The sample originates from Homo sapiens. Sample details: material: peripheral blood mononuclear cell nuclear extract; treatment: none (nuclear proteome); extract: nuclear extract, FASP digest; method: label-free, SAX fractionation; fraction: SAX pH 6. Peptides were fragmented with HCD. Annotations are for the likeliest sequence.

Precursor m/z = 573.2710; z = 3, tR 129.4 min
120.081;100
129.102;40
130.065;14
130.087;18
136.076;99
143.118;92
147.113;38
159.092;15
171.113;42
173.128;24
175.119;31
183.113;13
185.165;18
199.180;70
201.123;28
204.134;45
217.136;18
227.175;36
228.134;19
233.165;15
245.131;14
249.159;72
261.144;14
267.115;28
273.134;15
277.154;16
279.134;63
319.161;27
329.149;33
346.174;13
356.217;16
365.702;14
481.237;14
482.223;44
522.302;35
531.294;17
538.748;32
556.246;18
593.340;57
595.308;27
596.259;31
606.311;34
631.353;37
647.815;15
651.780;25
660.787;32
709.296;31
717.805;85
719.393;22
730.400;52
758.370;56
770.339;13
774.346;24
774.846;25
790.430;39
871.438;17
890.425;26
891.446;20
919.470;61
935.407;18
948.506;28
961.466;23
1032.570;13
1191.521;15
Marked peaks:
y1 +R 175.119
y4 +SFL 522.302
y5 +A 593.340
y6 +H 730.400
y6^2+ 365.702
y7 +C(cam) 890.425
y8 +A 961.466
y8^2+ 481.237
y9^2+ +D 538.748
y10 +D 1191.521
y10^2+ 596.259
y11^2+ +E 660.787
y12^2+ +N 717.805
y13^2+ +L 774.346
b2 +GL 171.113
y11-18^2+ 651.780
y12-17^2+ 709.296
a2 143.118
immonium F 120.081
y13^2+ isotope 774.846
Rank 1: GLLNEDDAC(cam)HASFLR
Estimated confidence: secure, 99%
Chemical formula: C72H112N22O25S | Theoretical neutral mass: 1716.7890 Da | Share of listed intensity explained: 38% | Residues whose order the peaks leave open: G1-L2, S12-L14